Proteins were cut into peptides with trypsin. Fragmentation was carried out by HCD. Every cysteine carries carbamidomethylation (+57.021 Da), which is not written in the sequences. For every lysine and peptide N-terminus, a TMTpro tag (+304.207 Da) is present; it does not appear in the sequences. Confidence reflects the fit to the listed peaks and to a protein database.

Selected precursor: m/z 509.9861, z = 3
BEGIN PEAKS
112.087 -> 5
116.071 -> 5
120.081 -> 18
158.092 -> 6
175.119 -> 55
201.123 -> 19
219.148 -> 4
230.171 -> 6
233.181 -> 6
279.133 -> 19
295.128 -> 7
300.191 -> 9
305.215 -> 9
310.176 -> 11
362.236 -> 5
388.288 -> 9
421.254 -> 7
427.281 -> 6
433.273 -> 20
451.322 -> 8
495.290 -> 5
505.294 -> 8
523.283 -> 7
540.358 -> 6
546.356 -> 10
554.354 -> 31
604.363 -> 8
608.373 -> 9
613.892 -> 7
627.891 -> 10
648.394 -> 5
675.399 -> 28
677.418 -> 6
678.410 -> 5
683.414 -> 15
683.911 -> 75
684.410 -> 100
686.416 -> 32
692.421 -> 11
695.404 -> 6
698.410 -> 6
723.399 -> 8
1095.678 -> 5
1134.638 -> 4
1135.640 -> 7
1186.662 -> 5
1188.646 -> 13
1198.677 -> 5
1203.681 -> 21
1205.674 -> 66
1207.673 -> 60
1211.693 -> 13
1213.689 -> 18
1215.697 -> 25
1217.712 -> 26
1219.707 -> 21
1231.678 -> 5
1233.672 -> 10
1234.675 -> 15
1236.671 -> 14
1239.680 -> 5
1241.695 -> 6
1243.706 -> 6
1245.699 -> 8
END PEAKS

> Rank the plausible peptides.
QLEKFVR
Confidence: near certain, 99%

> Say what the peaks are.
112.087 [Imm-R-NH3], 120.081 [Imm-F], 158.092 [y1-NH3], 175.119 [y1], 305.215 [whole tag], 421.254 [y3], 427.281 [y4++], 433.273 [b1], 546.356 [b2], 554.354 [b4++], 627.891 [b5++], 675.399 [b3], 677.418 [b6++], 1095.678 [y6]

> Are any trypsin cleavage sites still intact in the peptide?
1, namely after K4.

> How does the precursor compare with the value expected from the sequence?
Using the theoretical m/z of 509.9883, one obtains an error of -4.3 ppm.